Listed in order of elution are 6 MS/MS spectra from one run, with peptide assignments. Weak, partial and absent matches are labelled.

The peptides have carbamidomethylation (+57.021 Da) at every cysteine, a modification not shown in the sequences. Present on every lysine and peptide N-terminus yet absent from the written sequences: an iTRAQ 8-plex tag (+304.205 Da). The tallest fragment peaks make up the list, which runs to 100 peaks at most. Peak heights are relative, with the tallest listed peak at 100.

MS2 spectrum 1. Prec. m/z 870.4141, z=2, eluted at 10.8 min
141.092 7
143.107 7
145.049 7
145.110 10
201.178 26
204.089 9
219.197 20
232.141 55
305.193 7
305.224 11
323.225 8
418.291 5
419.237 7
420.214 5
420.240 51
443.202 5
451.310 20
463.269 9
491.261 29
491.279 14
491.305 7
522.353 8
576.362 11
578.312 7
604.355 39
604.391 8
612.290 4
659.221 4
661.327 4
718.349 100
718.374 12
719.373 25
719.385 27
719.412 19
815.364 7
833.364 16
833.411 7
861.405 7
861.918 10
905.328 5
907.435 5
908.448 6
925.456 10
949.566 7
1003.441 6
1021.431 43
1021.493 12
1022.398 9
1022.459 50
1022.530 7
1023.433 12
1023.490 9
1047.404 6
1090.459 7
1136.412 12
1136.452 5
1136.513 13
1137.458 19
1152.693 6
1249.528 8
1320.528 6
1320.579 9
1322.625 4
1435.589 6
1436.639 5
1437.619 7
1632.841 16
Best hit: DAIDGMN(deam)GSNLDGR (99%)
Peak assignments: 232.141 = y2; 420.240 = b1; 491.279 = b2; 576.362 = a3; 604.355 = b3; 661.327 = y6; 718.349 = y7; 719.385 = b4; 815.364 = y8-H2O; 833.364 = y8; 861.405 = prec-H2O++; 907.435 = b6; 1003.441 = y10-H2O; 1021.431 = y10; 1022.459 = b7; 1136.452 = y11; 1249.528 = y12; 1320.579 = y13

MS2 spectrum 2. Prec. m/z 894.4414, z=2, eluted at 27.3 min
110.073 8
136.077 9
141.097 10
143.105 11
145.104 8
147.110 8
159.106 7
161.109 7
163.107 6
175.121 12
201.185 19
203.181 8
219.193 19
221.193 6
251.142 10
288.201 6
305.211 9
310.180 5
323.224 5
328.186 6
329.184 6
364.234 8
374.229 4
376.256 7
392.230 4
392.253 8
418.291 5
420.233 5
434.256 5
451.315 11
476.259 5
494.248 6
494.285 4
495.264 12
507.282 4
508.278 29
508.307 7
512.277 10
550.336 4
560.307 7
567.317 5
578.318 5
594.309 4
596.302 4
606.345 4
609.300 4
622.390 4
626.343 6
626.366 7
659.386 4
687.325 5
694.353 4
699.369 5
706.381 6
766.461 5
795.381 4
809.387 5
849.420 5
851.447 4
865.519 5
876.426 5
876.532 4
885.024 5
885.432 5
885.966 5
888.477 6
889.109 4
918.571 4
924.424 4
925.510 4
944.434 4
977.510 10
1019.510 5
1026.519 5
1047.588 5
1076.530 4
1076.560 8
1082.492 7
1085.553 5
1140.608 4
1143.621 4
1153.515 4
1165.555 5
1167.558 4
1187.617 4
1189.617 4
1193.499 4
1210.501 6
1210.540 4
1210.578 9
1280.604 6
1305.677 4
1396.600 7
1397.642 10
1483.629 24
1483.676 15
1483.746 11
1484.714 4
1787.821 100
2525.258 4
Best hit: SWGASWGEDGYIR (99%)
Peptide ends: one end was not made by the enzyme
Peak assignments: 136.077 = immonium Y; 175.121 = y1; 288.201 = y2; 305.211 = tag ion; 508.278 = y4; 550.336 = a2; 560.307 = b2-H2O; 578.318 = b2; 706.381 = b4; 809.387 = y7; 885.432 = prec-H2O++; 1082.492 = y9; 1153.515 = y10; 1165.555 = b8; 1193.499 = y11-NH3; 1210.540 = y11; 1280.604 = b9

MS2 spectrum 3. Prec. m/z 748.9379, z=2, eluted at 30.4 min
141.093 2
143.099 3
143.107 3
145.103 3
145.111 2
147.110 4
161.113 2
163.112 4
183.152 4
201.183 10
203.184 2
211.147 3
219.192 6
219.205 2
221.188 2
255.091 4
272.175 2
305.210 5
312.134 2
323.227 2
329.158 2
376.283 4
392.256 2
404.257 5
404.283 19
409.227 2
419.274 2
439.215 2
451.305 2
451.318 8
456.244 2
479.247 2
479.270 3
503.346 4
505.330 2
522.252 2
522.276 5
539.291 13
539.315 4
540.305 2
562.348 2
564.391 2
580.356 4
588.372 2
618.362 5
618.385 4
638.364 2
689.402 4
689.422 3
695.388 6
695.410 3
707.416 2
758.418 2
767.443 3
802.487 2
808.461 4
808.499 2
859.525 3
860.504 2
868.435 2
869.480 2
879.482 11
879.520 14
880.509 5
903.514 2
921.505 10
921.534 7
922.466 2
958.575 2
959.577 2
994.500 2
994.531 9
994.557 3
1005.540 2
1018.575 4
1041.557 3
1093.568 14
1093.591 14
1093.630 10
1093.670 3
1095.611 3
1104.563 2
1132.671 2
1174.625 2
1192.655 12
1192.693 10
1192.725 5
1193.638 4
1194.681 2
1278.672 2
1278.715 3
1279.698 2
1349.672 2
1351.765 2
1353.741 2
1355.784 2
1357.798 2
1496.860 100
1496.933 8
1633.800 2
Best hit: VVDALGVPID(-h2o)GR (85%) / something else (15%)
Peak assignments: 312.134 = y3-NH3; 329.158 = y3; 376.283 = a1; 404.283 = b1; 503.346 = b2; 522.276 = y5-NH3; 539.291 = y5; 618.385 = b3; 638.364 = y6; 689.422 = b4; 695.388 = y7; 802.487 = b5; 808.461 = y8; 859.525 = b6; 879.520 = y9; 958.575 = b7; 994.531 = y10; 1093.591 = y11

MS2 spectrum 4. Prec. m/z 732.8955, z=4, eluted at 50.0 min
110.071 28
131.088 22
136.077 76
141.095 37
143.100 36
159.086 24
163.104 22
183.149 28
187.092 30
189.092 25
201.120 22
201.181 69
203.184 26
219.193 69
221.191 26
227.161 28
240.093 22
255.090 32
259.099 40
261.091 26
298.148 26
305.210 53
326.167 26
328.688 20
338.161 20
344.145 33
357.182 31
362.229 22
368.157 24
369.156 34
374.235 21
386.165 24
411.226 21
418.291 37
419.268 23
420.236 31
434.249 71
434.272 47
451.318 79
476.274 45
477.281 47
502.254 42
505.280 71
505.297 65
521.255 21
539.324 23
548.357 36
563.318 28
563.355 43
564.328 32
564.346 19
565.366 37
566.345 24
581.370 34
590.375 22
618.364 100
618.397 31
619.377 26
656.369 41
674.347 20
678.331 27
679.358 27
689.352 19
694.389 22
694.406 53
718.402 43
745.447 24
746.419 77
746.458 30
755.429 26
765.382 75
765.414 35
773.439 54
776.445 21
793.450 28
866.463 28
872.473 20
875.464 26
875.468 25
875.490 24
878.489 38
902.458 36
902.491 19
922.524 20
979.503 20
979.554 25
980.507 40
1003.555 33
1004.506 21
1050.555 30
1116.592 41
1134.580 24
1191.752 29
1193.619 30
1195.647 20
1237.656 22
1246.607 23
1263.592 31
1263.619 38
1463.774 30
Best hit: EAIQEQMEIFLLQEQVEKN with an M+1 precursor (45%) / EAIQEQMEIFLLQEQ(deam)VEKN (40%) / EAIQEQMEIFLLQ(deam)EQVEKN (10%)
A deamidated peptide is hard to tell from a heavier isotope of the unmodified one.
Peak assignments, taking the likeliest candidate: 434.249 = b1; 505.297 = b2; 565.366 = y2; 590.375 = a3; 618.364 = b3; 694.389 = y9-NH3++; 694.406 = y3; 776.445 = y10++; 875.468 = b5; 1003.555 = b6; 1050.555 = y6; 1134.580 = b7; 1246.607 = b8-NH3; 1263.619 = b8

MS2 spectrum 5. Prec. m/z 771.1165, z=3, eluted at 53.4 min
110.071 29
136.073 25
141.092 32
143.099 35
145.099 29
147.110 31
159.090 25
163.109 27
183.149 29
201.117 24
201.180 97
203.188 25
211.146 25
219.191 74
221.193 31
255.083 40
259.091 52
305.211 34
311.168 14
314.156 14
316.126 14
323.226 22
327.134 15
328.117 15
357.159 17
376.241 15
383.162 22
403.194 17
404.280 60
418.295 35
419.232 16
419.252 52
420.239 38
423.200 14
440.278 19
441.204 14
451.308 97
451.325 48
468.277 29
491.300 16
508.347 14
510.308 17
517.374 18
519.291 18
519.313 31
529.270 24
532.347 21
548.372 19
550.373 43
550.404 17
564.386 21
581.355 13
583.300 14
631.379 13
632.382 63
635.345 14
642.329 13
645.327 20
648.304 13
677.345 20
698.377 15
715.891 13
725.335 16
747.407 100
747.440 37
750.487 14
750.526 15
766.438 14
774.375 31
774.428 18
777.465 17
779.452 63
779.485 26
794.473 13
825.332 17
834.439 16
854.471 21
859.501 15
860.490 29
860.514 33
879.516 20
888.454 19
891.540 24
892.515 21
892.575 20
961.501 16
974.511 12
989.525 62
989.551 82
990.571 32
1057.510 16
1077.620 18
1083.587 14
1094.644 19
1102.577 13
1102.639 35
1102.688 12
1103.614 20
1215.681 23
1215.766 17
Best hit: VLDDIELLNTESLVK with an M+2 precursor (98%)
Peak assignments: 404.280 = b1; 440.278 = y5++; 451.325 = y1; 517.374 = b2; 632.382 = b3; 747.407 = b4; 860.514 = b5; 989.551 = b6; 1077.620 = y7-NH3; 1094.644 = y7; 1102.639 = b7

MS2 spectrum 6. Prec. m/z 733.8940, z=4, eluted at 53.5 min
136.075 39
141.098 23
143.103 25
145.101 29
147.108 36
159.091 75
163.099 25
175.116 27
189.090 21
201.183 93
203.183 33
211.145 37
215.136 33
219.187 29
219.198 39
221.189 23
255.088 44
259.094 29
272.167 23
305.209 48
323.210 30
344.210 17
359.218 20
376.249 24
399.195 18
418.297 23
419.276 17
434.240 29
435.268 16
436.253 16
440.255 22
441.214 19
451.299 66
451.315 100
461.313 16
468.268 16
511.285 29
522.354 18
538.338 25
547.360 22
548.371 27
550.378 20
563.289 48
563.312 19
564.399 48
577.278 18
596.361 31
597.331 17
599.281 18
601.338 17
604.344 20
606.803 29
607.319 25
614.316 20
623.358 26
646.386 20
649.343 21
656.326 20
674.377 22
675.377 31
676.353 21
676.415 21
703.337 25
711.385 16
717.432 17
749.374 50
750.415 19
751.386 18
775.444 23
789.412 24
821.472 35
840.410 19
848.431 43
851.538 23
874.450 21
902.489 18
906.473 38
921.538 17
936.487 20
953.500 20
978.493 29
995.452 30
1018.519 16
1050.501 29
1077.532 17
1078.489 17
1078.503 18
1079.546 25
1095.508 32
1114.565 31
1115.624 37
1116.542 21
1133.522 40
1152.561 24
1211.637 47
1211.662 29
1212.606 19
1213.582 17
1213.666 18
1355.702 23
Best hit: EEWVSDTVTAVVVPPDIDSAEIVR with an M+2 precursor (90%)
Protein match: Aminotransferase class V domain-containing protein (Ahy_A07g031456, A0A445C415)
Peak assignments: 159.091 = immonium W; 175.116 = y1; 305.209 = tag ion; 563.289 = b2; 674.377 = y6; 675.377 = y6 M+1; 749.374 = b3; 789.412 = y7; 848.431 = b4; 902.489 = y8; 1050.501 = b6; 1114.565 = y10; 1133.522 = b7-H2O; 1211.637 = y11

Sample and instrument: The biological material was derived from Arachis hypogaea. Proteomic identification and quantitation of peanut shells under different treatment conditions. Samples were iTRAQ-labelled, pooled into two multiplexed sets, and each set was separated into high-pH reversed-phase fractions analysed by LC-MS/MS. Digestion: trypsin. Acquisition instrument: TripleTOF 5600.